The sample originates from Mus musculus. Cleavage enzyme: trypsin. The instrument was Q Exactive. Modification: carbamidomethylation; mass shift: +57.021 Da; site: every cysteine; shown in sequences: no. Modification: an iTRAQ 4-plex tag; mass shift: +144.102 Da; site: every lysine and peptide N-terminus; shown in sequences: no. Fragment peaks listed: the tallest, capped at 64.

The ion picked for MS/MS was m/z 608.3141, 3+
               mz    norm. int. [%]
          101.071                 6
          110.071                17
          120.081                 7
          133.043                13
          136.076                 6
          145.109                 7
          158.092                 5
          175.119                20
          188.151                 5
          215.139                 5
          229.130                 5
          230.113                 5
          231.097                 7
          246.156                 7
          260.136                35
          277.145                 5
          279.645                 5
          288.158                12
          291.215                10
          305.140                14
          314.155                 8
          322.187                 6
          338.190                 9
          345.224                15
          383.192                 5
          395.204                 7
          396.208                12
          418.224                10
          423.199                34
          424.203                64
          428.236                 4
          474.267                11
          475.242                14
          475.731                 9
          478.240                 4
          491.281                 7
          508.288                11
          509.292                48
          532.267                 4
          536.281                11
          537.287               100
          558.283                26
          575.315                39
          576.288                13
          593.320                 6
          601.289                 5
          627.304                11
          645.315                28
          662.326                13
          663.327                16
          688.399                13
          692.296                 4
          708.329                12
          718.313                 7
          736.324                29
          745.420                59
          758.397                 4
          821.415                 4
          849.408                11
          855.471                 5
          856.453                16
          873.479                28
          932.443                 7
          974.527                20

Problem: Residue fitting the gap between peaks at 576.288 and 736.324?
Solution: Subtraction gives 160.036, which matches the residue mass of cysteine (C) with carbamidomethylation (160.031).

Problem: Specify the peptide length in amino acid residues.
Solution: Residues: 15.

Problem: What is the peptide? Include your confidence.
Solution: CLGTCLTQGLTEVAR
Probability: 0.99
Other contenders: none in contention

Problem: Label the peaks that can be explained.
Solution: y7 at 745.42, y5 at 575.32, b5 at 736.32, y8 at 873.48, b4-H2O at 558.28, y1 at 175.12, y9 at 974.53, y8-NH3 at 856.45, y3 at 345.22, b3 at 475.24, b1 at 305.14, imm(C(cam)) at 133.04, b4 at 576.29, y6 at 688.40, y5(2+) at 288.16, a5 at 708.33, y4 at 474.27, b6 at 849.41, b2 at 418.22, int. TE at 231.10, y2 at 246.16, b5-H2O at 718.31, b7-H2O at 932.44, intact tag at 145.11, imm(Q) at 101.07, y1-NH3 at 158.09, y8-H2O at 855.47, int. TQ at 230.11, y5-NH3(2+) at 279.65, a1 at 277.15, int. LT at 215.14, y2-NH3 at 229.13, a6 at 821.42, y8-H2O(2+) at 428.24

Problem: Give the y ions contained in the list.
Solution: y1, y2, y3, y4, y5, y6, y7, y8 and y9.

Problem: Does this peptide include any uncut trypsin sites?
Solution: None.